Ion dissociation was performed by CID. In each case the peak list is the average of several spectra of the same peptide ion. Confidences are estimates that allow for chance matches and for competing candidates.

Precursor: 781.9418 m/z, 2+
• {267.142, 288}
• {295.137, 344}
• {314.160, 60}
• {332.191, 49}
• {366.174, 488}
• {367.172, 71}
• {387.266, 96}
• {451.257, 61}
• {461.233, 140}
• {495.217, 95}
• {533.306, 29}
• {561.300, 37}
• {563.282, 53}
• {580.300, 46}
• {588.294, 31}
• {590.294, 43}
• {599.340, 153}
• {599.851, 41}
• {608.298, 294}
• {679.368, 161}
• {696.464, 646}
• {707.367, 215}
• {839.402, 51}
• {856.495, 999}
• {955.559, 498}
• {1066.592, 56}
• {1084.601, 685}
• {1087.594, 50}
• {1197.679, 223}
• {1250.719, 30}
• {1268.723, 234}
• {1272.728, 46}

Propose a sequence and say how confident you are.
FFALEVC[Carbamidomethyl]PVLLVR (0.99)

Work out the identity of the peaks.
387.266 = y3; 696.464 = y6; 856.495 = y7; 955.559 = y8; 1084.601 = y9; 1197.679 = y10; 599.340 = y10^2+; 1268.723 = y11; 295.137 = b2; 366.174 = b3; 608.298 = b5; 707.367 = b6; 1066.592 = y9-H2O; 1250.719 = y11-H2O; 590.294 = b5-H2O; 267.142 = a2; 580.300 = a5; 679.368 = a6; 314.160 = internal ALE; 332.191 = internal FAL; 461.233 = internal FALE; 367.172 = b3 isotope; 599.851 = y10^2+ isotope

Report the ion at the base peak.
m/z 856.495: y7, the last 7 residues (CPVLLVR), charge 1+.